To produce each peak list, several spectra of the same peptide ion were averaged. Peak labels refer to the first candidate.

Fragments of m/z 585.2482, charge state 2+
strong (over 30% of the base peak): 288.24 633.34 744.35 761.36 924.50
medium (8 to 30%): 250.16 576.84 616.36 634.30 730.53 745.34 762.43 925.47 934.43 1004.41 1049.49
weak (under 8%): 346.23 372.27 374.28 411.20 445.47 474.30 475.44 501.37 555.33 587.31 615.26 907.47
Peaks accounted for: y2 +LR 288.24 | y5 +N[Deamidated]DD 633.34 | y6 +Q 761.36 | y7 +Y 924.50 | y4-17 501.37 | y5-18 615.26 | y5-17 616.36 | y6-17 744.35 | y6-18(2+) 372.27 | y7-17 907.47 | y6-17 M+1 745.34 | y6 M+1 762.43 | y7 M+1 925.47
Best candidate: MNYQN[Deamidated]DDLR [99%]
Molecular formula: C47H72N14O19S; Calculated monoisotopic mass: 1168.4819 Da; Explained intensity: 77%; Protein's organism: Escherichia coli

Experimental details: The sample is from Escherichia coli. Note that fragmentation was by HCD. Fragments were measured at unit resolution, so match them within 0.5 m/z.